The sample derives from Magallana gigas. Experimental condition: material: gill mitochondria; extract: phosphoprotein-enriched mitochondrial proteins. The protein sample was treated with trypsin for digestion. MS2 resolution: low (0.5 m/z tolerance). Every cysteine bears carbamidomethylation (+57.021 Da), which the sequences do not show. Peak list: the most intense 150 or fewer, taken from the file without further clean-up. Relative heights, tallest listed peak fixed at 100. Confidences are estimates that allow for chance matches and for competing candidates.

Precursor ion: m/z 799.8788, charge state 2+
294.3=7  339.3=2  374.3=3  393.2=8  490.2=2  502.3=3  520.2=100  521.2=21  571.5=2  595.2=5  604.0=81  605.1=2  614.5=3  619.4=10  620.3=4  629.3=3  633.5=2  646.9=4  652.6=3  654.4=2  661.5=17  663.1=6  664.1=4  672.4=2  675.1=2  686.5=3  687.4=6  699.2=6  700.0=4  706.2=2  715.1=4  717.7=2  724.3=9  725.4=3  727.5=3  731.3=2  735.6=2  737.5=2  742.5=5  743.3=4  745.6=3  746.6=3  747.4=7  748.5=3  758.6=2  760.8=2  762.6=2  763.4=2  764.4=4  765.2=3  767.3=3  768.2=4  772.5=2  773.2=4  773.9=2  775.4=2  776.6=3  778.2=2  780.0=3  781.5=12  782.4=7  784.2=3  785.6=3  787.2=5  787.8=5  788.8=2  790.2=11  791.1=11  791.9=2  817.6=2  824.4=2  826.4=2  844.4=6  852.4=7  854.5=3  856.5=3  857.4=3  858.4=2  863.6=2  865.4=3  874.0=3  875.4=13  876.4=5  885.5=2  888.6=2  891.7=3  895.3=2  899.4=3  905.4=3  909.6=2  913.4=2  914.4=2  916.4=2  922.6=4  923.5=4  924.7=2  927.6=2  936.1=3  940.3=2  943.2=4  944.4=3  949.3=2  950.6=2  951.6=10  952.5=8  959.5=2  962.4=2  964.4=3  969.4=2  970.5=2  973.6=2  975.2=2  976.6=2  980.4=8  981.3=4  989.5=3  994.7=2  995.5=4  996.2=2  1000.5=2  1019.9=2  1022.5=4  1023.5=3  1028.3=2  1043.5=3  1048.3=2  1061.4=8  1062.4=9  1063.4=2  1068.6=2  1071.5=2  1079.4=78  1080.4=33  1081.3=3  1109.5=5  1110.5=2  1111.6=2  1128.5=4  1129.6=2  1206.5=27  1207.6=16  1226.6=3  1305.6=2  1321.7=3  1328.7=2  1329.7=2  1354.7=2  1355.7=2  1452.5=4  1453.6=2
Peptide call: GGYDPSFQQVPEFK
Match probability: 99%
Modifications: none
Formula: C74H103N17O23
Theoretical neutral mass: 1597.7413 Da
Error: +1.1 ppm
Share of listed intensity explained: 58%
Measured neutral mass: 1597.743 Da
Labelled peaks:
mz,ion
294.3,y2
393.2,b4
502.3,y4-H2O
520.2,y4
521.2,y4 M+1
604.0,y10++
619.4,y5
620.3,y5 M+1
661.5,y11++
724.3,b7
725.4,b7 M+1
747.4,y6
748.5,y6 M+1
852.4,b8
875.4,y7
876.4,y7 M+1
962.4,b9-H2O
980.4,b9
981.3,b9 M+1
1022.5,y8
1023.5,y8 M+1
1061.4,b10-H2O
1062.4,b10-NH3
1063.4,b10-NH3 M+1
1079.4,b10
1080.4,b10 M+1
1109.5,y9
1110.5,y9 M+1
1206.5,y10
1207.6,y10 M+1
1305.6,b12
1321.7,y11